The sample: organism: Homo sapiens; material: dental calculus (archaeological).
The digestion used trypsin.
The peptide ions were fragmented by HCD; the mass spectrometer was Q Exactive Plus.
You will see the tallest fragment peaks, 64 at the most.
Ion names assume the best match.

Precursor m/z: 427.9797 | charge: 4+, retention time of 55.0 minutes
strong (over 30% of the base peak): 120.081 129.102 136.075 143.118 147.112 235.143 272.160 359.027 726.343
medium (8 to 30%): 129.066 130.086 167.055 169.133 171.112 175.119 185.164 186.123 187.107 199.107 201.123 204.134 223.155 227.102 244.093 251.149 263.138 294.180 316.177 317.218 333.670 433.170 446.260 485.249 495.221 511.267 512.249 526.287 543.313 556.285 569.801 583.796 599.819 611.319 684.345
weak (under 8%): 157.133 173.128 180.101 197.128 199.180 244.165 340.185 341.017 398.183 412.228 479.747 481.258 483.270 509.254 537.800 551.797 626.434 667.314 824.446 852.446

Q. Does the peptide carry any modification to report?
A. Yes, the peptide bears oxidation on M3.

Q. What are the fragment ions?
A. 147.112 [y1], 204.134 [y2], 317.218 [y3], 446.260 [y4], 543.313 [y5], 272.160 [y5 2+], 526.287 [y10 2+], 599.819 [y11 2+], 251.149 [b2], 398.183 [b3], 511.267 [b4], 479.747 [b8 2+], 583.796 [b10 2+], 129.102 [y1-H2O], 130.086 [y1-NH3], 186.123 [y2-H2O], 187.107 [y2-NH3], 223.155 [a2], 483.270 [a4], 340.185 [int(PEL)], 120.081 [imm F]

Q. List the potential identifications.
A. HLM(+15.99)LFSGRAHPELGK
Chance of being right: 0.99

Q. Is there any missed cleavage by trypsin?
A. 1 altogether: after R8.

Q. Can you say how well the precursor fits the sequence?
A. Theoretical m/z = 427.9793, thus error = +1.1 ppm.